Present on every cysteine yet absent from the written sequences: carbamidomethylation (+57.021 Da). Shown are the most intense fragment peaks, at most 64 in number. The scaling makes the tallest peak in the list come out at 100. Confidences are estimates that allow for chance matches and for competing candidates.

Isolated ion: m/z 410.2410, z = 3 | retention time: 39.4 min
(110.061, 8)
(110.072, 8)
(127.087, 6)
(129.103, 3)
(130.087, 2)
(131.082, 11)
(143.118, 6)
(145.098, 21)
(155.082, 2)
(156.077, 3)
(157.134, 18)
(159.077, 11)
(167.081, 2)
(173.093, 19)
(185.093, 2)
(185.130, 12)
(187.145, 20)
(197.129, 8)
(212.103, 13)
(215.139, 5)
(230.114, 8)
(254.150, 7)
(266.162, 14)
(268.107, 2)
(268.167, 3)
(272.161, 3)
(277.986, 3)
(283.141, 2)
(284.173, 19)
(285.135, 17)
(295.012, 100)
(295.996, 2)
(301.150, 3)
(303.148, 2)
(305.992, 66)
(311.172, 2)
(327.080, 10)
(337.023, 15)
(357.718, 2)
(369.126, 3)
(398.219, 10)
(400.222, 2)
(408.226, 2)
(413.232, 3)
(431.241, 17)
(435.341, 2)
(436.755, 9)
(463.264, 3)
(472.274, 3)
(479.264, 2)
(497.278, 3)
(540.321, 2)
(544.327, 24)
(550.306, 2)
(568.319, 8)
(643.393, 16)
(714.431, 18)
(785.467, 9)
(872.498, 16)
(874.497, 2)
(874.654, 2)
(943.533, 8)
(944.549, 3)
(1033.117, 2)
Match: ATLASAAVLFHK
Match confidence: 0.99
Modified residues: none
Assigned peaks:
(110.061, 8) [unassigned]
(110.072, 8) [immonium H]
(127.087, 6) [unassigned]
(129.103, 3) [y1-H2O]
(130.087, 2) [y1-NH3]
(131.082, 11) [unassigned]
(143.118, 6) [unassigned]
(145.098, 21) [a2]
(155.082, 2) [b2-H2O]
(156.077, 3) [unassigned]
(157.134, 18) [unassigned]
(159.077, 11) [unassigned]
(167.081, 2) [unassigned]
(173.093, 19) [b2]
(185.093, 2) [unassigned]
(185.130, 12) [unassigned]
(187.145, 20) [unassigned]
(197.129, 8) [unassigned]
(212.103, 13) [int. ASA-H2O]
(215.139, 5) [unassigned]
(230.114, 8) [int. ASA]
(254.150, 7) [int. LAS-H2O]
(266.162, 14) [y2-H2O]
(268.107, 2) [unassigned]
(268.167, 3) [b3-H2O]
(272.161, 3) [int. LAS]
(277.986, 3) [unassigned]
(283.141, 2) [unassigned]
(284.173, 19) [y2]
(285.135, 17) [unassigned]
(295.012, 100) [unassigned]
(295.996, 2) [unassigned]
(301.150, 3) [int. ASAA]
(303.148, 2) [unassigned]
(305.992, 66) [unassigned]
(311.172, 2) [unassigned]
(327.080, 10) [unassigned]
(337.023, 15) [unassigned]
(357.718, 2) [y6++]
(369.126, 3) [unassigned]
(398.219, 10) [int. LFH]
(400.222, 2) [unassigned]
(408.226, 2) [unassigned]
(413.232, 3) [y3-H2O]
(431.241, 17) [y3]
(435.341, 2) [unassigned]
(436.755, 9) [y8++]
(463.264, 3) [y9-H2O++]
(472.274, 3) [y9++]
(479.264, 2) [unassigned]
(497.278, 3) [b6-H2O]
(540.321, 2) [unassigned]
(544.327, 24) [y4]
(550.306, 2) [unassigned]
(568.319, 8) [unassigned]
(643.393, 16) [y5]
(714.431, 18) [y6]
(785.467, 9) [y7]
(872.498, 16) [y8]
(874.497, 2) [unassigned]
(874.654, 2) [unassigned]
(943.533, 8) [y9]
(944.549, 3) [unassigned]
(1033.117, 2) [unassigned]

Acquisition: Sample: Homo sapiens. Fragmentation = HCD.